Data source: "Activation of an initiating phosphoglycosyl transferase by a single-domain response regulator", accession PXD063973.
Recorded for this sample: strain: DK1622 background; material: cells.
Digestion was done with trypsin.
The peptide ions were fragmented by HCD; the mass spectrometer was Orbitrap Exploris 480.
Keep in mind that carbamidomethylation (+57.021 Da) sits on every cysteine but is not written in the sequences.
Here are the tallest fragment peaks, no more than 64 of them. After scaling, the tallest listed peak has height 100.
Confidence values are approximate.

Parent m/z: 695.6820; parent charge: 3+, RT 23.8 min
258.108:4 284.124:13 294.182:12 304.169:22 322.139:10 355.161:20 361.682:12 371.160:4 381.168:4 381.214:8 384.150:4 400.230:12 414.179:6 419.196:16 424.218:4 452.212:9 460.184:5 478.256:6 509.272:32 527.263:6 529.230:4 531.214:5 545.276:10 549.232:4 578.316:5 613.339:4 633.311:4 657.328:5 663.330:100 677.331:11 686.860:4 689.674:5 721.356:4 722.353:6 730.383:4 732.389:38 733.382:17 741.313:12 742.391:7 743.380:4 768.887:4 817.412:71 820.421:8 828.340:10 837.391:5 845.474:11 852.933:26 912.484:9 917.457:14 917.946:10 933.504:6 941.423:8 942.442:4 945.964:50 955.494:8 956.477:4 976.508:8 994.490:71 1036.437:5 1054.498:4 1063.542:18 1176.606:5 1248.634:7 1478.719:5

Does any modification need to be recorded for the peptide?
No.

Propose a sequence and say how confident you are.
PPGEAPATVLVTDDDERFR (prob. 0.99)

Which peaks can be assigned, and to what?
663.330: y18+++; 994.490: y18++; 817.412: y14++; 945.964: y17++; 852.933: y15++; 304.169: y4++; 355.161: PGEA internal; 419.196: y6++; 917.457: y16++; 284.124: PGE internal; 361.682: y5++; 452.212: b5; 820.421: b9; 1248.634: b13; 933.504: b10; 722.353: y5; 837.391: y6; 1036.437: y8-NH3; 689.674: precursor-H2O+++; 633.311: y10++; 424.218: a5; 721.356: b8; 258.108: GEA internal; 768.887: y13++
Probable second peptide in the scan: AAALSMIPTSTGAAK/2 at m/z 695.37, with 545.276: b6; 732.389: y8; 845.474: y9; 976.508: y10; 1063.542: y11